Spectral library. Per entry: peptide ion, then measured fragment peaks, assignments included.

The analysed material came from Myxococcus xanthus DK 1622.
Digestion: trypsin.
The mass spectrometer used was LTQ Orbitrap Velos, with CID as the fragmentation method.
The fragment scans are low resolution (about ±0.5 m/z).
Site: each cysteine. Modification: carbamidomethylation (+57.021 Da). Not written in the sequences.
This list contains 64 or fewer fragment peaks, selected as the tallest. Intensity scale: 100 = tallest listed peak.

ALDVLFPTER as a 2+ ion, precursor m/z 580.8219
300.09 / 13 b3
354.18 / 6
371.28 / 13 a4
399.18 / 27 b4
403.15 / 5
416.34 / 6
417.21 / 6
433.25 / 6
448.18 / 5
451.29 / 7
452.18 / 8
456.22 / 6
457.43 / 14
466.24 / 9
467.24 / 14
468.19 / 10
474.18 / 5
478.30 / 9
481.37 / 9
482.30 / 8
483.26 / 6
484.32 / 14 a5 or y4-18
488.28 / 9
493.13 / 6
494.39 / 5 b5-18
495.20 / 9
496.29 / 7
502.30 / 41 y4
506.25 / 6
507.30 / 6
509.22 / 12
510.25 / 10
512.33 / 56 b5
513.38 / 5 b5 M+1
516.53 / 7
518.16 / 6
522.97 / 16
524.17 / 8
531.17 / 11
535.27 / 8
536.23 / 14
537.27 / 12
545.28 / 8 y9^2
546.43 / 9
549.15 / 6
550.07 / 6
552.30 / 23
553.26 / 16
558.43 / 14
559.18 / 6
562.28 / 34
563.31 / 57
564.25 / 14
566.35 / 6
571.64 / 52 parent-18^2
572.41 / 6
649.36 / 100 y5
659.41 / 27 b6
762.43 / 43 y6
803.90 / 7
861.53 / 6 y7
913.74 / 5
976.88 / 9
1013.60 / 13
Assignment confidence: 99%